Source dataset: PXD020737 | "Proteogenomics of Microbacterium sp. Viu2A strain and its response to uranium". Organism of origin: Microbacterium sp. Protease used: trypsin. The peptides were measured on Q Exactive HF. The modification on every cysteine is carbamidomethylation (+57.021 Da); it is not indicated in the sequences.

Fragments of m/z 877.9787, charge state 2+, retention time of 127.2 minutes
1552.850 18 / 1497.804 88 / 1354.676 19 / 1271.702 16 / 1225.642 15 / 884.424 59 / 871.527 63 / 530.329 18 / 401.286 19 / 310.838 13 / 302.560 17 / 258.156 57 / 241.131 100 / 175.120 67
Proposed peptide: TRPEVWDVLEEIIR - 0.90
Chemical formula: C79H127N21O24 | Monoisotopic mass: 1753.9363 Da | Error: +3.7 ppm | Matched intensity: 91% | Order taken from the database: T1-R2, P3-E4, V5-D7, V8-E10
Ion assignments:
- 175.120: y1 +R
- 401.286: y3 +II
- 530.329: y4 +E
- 871.527: y7 +VLE
- 1271.702: y10 +VWD
- 1497.804: y12 +PE
- 258.156: b2 +TR
- 884.424: b7
- 1225.642: b10 +VLE
- 1354.676: b11 +E
- 241.131: b2-NH3